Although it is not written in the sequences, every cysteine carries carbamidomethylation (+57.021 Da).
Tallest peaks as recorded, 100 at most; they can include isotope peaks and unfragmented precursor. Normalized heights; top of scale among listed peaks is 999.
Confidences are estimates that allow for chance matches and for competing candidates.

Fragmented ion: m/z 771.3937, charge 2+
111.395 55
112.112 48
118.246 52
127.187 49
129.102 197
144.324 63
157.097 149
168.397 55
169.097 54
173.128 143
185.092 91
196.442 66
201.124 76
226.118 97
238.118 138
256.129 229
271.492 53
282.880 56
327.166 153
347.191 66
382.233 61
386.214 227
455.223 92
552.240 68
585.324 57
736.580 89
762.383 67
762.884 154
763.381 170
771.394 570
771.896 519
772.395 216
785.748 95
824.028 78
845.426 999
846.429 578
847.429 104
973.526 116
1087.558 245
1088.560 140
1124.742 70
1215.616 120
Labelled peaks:
| m/z | ion |
|---|---|
| 386.21 | y4 |
| 845.43 | y8 |
| 973.53 | y9 |
| 1087.56 | y10 |
| 1215.62 | y11 |
| 185.09 | b2 |
| 256.13 | b3 |
| 327.17 | b4 |
| 455.22 | b5 |
| 238.12 | b3-H2O |
| 552.24 | b6-NH3 |
| 157.10 | a2 |
| 762.38 | prec-H2O++ |
| 762.88 | prec-NH3++ |
| 771.39 | prec++ |
| 169.10 | internal PA |
| 226.12 | internal QP |
| 763.38 | prec-NH3++ isotope |
| 771.90 | prec++ isotope |
| 772.40 | prec++ 2nd isotope |
| 846.43 | y8 isotope |
| 847.43 | y8 2nd isotope |
| 1088.56 | y10 isotope |
Candidates, best first:
* SPAAQNKPSFQPGGR - 99%
Mods: none
Chemical formula: C66H104N22O21
Precursor error: -1.2 ppm
Cleavages seen: 7 of 14
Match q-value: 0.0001
Species: Sparus aurata
Neutral mass: 1540.773 Da
Residues whose order the peaks leave open: S1-P2, P8-Q11, P12-R15

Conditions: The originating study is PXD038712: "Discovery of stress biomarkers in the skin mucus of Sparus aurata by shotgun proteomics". Organism of origin: Sparus aurata. Conditions of this sample: material: skin mucus; treatment: hypoxia. Protein digestion was performed with trypsin. Data acquired on Q Exactive.